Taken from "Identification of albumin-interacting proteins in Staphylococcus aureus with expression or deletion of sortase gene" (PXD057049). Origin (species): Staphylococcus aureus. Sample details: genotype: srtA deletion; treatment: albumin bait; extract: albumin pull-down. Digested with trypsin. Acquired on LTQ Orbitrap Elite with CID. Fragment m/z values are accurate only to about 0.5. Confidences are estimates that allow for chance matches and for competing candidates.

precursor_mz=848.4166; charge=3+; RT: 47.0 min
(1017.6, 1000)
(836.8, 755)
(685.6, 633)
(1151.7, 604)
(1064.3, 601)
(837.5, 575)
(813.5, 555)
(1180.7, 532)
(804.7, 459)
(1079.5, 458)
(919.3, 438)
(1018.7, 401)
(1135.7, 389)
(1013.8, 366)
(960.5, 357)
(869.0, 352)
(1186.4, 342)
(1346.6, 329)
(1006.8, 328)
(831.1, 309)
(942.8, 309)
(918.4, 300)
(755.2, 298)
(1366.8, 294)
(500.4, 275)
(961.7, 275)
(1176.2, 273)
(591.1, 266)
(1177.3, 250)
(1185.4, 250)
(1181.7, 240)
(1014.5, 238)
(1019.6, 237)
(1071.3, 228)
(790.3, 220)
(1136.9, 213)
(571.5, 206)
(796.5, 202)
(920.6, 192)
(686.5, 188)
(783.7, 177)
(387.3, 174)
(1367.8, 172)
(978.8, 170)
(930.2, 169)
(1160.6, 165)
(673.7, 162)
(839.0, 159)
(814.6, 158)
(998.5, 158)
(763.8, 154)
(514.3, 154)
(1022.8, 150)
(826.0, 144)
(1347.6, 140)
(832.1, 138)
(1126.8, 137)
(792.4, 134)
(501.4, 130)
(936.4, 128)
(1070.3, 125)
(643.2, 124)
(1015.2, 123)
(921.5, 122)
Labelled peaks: none
Possible sequences: no peptide assigned